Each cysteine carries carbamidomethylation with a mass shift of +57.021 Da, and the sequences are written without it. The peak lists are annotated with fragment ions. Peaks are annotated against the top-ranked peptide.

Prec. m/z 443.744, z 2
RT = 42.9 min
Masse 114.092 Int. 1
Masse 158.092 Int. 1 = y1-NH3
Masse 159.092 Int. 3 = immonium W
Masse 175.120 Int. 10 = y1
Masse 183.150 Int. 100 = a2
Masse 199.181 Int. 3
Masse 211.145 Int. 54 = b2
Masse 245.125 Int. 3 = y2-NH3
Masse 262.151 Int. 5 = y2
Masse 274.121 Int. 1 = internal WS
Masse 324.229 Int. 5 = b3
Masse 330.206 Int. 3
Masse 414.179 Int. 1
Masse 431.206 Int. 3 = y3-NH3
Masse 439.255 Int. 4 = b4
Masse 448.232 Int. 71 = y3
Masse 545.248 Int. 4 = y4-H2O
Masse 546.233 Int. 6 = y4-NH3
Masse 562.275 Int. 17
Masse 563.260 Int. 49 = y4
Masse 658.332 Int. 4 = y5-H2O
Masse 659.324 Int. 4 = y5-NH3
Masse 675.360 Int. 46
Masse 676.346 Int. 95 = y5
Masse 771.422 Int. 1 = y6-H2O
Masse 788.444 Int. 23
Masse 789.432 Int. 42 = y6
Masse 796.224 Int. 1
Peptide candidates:
1. PLLN[Deamidated]WSR: 0.99
Elemental formula: C41H63N11O11 | Calculated mass: 885.4709 Da | Share of listed intensity explained: 83% | Cleavages seen: 6 of 6 | Protein's organism: Homo sapiens | Order not shown by the fragments: none

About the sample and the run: The biological material was derived from Homo sapiens. The digestion used trypsin. Spectra were acquired by HCD fragmentation.